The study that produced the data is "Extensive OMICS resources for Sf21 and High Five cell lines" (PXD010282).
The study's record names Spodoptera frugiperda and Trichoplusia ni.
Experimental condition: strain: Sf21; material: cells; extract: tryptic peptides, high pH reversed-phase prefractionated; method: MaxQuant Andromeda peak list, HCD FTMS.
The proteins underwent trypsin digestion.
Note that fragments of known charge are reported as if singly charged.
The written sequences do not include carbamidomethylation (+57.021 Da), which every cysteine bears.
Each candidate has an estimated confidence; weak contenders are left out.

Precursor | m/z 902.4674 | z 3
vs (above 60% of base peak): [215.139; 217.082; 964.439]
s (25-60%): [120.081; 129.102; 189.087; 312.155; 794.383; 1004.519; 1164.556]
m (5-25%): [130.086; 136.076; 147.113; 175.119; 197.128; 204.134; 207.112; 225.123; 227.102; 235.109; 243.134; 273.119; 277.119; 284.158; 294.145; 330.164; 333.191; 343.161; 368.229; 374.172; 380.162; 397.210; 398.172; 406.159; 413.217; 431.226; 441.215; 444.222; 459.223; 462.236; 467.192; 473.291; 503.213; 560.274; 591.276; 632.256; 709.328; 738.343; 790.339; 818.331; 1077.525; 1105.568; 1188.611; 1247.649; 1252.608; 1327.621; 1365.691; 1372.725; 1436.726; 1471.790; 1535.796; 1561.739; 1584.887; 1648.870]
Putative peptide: unknown